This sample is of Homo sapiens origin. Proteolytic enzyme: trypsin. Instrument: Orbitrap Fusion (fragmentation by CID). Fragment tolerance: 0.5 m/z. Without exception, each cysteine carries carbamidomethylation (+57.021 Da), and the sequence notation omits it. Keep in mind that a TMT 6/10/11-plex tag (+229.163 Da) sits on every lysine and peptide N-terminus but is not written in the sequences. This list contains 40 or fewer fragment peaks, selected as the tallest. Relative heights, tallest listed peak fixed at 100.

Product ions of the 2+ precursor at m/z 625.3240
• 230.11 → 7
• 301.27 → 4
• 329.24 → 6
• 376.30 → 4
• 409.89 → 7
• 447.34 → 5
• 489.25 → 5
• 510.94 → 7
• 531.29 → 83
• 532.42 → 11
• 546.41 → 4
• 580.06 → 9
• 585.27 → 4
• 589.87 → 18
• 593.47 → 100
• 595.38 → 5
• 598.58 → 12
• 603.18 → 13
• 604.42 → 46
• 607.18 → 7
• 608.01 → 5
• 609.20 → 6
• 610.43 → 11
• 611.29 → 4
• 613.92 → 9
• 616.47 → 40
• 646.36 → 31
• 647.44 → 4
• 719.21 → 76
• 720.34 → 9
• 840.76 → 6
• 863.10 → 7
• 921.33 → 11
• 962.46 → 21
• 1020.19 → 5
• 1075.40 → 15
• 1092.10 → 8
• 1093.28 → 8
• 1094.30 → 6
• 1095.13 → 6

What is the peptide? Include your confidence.
VCDDSGVIR
Confidence in the match: confident

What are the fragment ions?
531.29 -> y5; 646.36 -> y6; 921.33 -> y8; 329.24 -> b1; 489.25 -> b2; 604.42 -> b3; 719.21 -> b4; 962.46 -> b7; 1075.40 -> b8; 301.27 -> a1; 616.47 -> prec-H2O++; 532.42 -> y5 M+1; 647.44 -> y6 M+1; 720.34 -> b4 M+1

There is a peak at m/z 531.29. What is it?
At m/z 531.29 the ion is y5, which denotes the last 5 residues (SGVIR), charge 1+.

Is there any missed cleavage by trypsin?
Zero missed sites.